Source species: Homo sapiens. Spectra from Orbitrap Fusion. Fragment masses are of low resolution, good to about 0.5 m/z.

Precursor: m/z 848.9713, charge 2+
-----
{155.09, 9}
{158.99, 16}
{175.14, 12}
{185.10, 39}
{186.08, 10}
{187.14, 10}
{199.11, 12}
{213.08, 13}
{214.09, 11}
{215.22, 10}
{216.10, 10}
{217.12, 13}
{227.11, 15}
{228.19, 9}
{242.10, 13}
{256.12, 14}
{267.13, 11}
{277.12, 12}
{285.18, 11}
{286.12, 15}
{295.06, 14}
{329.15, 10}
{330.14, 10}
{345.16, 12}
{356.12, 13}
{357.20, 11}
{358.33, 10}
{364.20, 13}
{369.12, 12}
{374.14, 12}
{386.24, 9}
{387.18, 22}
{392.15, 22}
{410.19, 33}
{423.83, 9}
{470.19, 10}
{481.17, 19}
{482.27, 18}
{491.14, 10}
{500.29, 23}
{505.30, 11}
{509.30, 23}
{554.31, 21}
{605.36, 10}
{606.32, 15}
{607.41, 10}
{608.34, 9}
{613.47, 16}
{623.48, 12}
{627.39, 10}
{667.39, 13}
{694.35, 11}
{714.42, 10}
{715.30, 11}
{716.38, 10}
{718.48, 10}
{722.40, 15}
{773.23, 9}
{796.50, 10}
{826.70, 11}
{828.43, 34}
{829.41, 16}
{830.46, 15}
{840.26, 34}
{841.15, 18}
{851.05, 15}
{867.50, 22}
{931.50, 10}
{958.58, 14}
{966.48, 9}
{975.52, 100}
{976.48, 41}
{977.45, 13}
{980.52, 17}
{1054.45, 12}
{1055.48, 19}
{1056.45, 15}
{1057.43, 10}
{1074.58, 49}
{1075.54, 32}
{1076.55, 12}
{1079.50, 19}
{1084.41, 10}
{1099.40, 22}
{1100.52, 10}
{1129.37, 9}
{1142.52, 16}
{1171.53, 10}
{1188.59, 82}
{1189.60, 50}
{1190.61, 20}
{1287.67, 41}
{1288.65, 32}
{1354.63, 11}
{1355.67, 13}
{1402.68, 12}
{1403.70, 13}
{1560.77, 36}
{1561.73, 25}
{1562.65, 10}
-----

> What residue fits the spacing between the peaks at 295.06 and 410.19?
A gap of 115.13 fits aspartate (D), residue mass 115.03.

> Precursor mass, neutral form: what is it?
1695.928 Da, calculated as (m/z − 1.00728) × 2.

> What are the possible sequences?
K(+8)GTDVNVFNTILTTR(+10)
Assignment confidence: 99%

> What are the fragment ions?
y1 185.10
a3 267.13
b3-H2O 277.12
y2 286.12
b3 295.06
y3 387.18
b4-H2O 392.15
b4 410.19
a5 481.17
b5-H2O 491.14
y4 500.29
b5 509.30
b6-H2O 605.36
b6-NH3 606.32
y5 613.47
y6 714.42
b7 722.40
y7 828.43
y7 iso1 829.41
precursor-H2O(2+) 840.26
b9-NH3 966.48
y8 975.52
y8 iso1 976.48
y9 1074.58
y9 iso1 1075.54
y10 1188.59
y10 iso1 1189.60
y11 1287.67
y11 iso1 1288.65
y12 1402.68
y12 iso1 1403.70
y14 1560.77
y14 iso1 1561.73

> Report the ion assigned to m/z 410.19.
What appears at m/z 410.19 is b4, namely the first 4 residues (KGTD), charge 1+.

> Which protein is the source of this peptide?
Annexin A1 (ANXA1, P04083), residues 214 to 228.